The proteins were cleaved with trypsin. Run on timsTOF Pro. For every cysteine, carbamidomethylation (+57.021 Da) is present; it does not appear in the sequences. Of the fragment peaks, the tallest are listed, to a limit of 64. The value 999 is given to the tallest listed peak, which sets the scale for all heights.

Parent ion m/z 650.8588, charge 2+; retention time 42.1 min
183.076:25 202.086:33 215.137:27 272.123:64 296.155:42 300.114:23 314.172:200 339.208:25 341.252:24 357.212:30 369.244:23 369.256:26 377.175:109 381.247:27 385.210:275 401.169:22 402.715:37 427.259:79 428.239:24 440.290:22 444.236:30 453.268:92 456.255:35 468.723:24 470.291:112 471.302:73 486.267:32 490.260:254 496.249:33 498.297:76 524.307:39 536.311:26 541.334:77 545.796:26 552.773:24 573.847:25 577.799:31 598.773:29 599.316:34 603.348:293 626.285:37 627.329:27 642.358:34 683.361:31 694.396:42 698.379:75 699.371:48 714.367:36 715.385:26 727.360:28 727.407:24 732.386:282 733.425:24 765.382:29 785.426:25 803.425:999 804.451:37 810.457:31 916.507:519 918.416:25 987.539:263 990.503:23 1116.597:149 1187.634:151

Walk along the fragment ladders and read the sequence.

Given a precursor m/z of 650.8588 and a charge of 2+, the neutral mass equals 1299.703 Da.

y ladder, read from the C-terminal end, beginning with water plus a proton (19.018):
y? 377.175: +358.157 = residues left unassigned
y? 490.260: +113.085 = L/I
y? 603.348: +113.088 = L/I
y? 732.386: +129.038 = E
y? 803.425: +71.039 = A
y? 916.507: +113.082 = L/I
y? 987.539: +71.032 = A
y? 1116.597: +129.058 = E
y? 1187.634: +71.037 = A
The whole peptide (MH+) lies 113.08 above the last y ion, matching L/I

Beginning at a proton (1.007), read the b ions from the N-terminus:
b? 314.172: +313.165 = residues left unassigned
b? 385.210: +71.038 = A
b? 498.297: +113.087 = L/I
b? 698.379: +200.082 = possibly A + E

Partial sequence: LAEALAELL[358.157]. Read L as L or I.

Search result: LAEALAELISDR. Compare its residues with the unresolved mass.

358.157 Da is SDR, whose residues add up to 358.160.
Total: 1299.703 Da calculated, 1299.703 Da from the precursor.

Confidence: 0.99
Matched peaks: 272.123 internal AEA; 296.155 b3-H2O; 314.172 b3; 357.212 a4; 377.175 y3; 385.210 b4; 427.259 internal LAEL; 490.260 y4; 498.297 b5; 603.348 y5; 642.358 precursor-NH3++; 698.379 b7; 714.367 y6-H2O; 732.386 y6; 785.426 y7-H2O; 803.425 y7; 916.507 y8; 987.539 y9; 1116.597 y10; 1187.634 y11